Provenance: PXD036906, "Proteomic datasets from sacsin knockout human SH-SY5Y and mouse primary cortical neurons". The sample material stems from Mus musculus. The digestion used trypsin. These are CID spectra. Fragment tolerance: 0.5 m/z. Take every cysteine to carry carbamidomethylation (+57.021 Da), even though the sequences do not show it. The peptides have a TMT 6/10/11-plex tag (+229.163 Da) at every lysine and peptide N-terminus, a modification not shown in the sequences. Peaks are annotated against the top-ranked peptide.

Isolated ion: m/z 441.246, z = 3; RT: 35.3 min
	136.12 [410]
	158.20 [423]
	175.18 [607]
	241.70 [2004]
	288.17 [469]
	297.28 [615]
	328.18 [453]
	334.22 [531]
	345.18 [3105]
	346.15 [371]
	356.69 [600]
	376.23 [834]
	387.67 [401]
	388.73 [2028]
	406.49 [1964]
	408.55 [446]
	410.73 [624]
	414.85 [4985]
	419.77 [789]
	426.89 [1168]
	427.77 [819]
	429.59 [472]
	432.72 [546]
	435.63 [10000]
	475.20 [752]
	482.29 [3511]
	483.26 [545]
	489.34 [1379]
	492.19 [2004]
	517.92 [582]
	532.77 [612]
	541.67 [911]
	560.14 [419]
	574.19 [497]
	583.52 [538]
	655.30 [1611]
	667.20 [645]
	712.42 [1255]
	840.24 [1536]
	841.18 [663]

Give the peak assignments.
y1 +R at 175.18, y2 +I at 288.17, y3 +G at 345.18, y4 +H at 482.29, y4^2+ at 241.70, y6 +GQ at 667.20, y6^2+ at 334.22, b2 +YV at 492.19, b3 +Y at 655.30, b4 +G at 712.42, b4^2+ at 356.69, b5 +Q at 840.24, b6^2+ +H at 489.34, b7^2+ +G at 517.92, b8^2+ +I at 574.19, prec-H2O^3+ at 435.63, Y immonium at 136.12, y4 iso1 at 483.26, b5 iso1 at 841.18

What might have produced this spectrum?
#1 YVYGQHGIR	0.99